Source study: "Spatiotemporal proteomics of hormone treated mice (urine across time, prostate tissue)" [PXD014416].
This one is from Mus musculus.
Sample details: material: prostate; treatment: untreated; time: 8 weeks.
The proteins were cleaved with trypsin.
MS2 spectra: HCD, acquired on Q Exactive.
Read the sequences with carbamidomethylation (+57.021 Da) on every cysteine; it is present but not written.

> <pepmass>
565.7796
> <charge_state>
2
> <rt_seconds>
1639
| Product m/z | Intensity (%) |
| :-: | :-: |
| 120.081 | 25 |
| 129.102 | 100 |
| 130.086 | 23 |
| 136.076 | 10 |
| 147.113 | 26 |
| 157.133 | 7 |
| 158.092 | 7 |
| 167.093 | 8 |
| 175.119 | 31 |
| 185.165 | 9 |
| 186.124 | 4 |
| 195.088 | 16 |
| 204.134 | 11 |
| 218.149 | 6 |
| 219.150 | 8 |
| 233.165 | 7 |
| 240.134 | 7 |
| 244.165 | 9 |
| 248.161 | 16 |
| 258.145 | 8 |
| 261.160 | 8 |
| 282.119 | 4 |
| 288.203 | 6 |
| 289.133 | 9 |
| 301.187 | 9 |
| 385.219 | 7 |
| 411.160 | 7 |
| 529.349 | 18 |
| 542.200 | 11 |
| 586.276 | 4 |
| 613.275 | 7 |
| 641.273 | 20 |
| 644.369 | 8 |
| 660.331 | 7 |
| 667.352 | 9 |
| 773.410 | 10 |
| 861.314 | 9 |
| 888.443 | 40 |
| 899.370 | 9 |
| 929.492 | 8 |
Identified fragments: 129.102 [y1-H2O], 130.086 [y1-NH3], 147.113 [y1], 167.093 [a2], 195.088 [b2], 248.161 [y2], 411.160 [b4], 542.200 [b5], 613.275 [a6], 641.273 [b6]
Proposed sequence: HGTDMVIETK (0.99)
Modifications: none
Elemental formula: C47H79N13O17S
Explained intensity: 43%
Bond coverage: 6 of 9
Source protein: Mucin-2 (Fcgbpl1, E9PVG8)
Species: Mus musculus
Order not fixed by the main ion series: H1-G2, T3-D4, I7-E8